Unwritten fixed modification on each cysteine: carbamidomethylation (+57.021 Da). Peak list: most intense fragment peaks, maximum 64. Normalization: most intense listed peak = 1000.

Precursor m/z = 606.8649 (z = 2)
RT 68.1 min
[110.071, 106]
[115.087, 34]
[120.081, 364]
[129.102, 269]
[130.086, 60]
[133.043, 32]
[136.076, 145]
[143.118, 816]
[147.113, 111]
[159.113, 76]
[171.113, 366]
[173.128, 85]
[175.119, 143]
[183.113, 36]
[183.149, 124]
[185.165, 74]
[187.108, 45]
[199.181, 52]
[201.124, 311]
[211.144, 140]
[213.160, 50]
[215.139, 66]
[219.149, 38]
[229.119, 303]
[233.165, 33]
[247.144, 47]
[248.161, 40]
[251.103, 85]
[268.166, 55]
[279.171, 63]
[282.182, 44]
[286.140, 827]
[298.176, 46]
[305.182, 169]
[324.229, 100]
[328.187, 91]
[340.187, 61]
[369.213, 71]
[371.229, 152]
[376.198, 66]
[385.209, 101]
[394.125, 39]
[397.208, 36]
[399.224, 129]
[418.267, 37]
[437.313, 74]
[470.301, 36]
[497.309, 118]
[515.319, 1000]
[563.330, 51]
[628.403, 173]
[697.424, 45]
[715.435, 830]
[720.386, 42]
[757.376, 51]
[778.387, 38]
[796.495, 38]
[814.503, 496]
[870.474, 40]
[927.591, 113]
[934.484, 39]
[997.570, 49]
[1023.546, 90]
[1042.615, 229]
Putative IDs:
  GIDLVSLPLGTK (99%)
Monoisotopic mass: 1211.7125 Da
Share of listed intensity explained: 79%
Backbone bonds with an ion: 10 of 11
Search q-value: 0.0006
Observed mass: 1211.715 Da
Residues the ladder does not order: G1-I2
Assigned peaks: y5 515.319; y7 715.435; b3 286.140; a2 143.118; y8 814.503; b2 171.113; internal-SL 201.124; internal-ID 229.119; y1-H2O 129.102; y10 1042.615; y6 628.403; y3 305.182; a4 371.229; internal-LP 211.144; b4 399.224; internal-LP-CO 183.149; y5-H2O 497.309; y9 927.591; y1 147.113; internal-LPL 324.229; internal-DLV 328.187; internal-SL-CO 173.128; internal-VS-CO 159.113; internal-LV-CO 185.165; internal-PLGT 369.213; y1-NH3 130.086; internal-PLG 268.166; internal-LV 213.160; internal-SLP 298.176; internal-VS 187.108; y7-H2O 697.424; y2 248.161; y8-H2O 796.495; y4 418.267; internal-SL-H2O 183.113

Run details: Enzyme: trypsin. Spectra were recorded on Orbitrap Exploris 480 using HCD fragmentation.